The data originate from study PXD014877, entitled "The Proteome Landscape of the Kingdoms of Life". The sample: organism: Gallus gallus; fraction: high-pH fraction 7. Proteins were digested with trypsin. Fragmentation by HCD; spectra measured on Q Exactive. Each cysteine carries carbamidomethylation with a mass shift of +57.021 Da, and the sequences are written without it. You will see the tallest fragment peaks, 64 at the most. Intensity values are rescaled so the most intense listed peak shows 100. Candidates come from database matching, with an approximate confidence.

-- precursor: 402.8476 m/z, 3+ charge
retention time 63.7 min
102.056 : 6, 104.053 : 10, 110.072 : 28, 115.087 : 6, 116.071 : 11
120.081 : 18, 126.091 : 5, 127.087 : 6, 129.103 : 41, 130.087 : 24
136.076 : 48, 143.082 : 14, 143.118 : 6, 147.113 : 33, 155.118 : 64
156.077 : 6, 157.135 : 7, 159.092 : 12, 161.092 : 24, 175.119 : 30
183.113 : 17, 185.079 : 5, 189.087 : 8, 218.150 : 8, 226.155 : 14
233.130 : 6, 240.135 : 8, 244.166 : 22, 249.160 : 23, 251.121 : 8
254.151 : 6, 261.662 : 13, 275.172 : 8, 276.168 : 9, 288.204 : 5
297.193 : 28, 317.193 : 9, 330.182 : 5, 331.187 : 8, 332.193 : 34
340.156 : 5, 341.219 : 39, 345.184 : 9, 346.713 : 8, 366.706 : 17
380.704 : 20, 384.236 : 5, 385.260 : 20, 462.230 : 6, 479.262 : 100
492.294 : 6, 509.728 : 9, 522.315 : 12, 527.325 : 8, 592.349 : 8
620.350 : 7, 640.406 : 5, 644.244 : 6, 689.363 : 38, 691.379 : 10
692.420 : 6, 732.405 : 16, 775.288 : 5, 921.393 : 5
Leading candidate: TSPYDHMMPK (strong)
Formula: C52H79N13O16S2
Monoisotopic mass: 1205.5209 Da
Mass error: +0.0 ppm
Intensity explained: 27%
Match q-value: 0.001
Observed mass: 1205.521 Da
Peak annotations: 147.113 -> y1 +K | 244.166 -> y2 +P | 921.393 -> y7 | 509.728 -> y8 2+ +P | 340.156 -> y8 3+ | 189.087 -> b2 +TS | 129.103 -> y1-H2O | 130.087 -> y1-NH3 | 226.155 -> y2-H2O | 161.092 -> a2 | 775.288 -> internal PYDHMM | 104.053 -> imm(M) | 110.072 -> imm(H) | 136.076 -> imm(Y)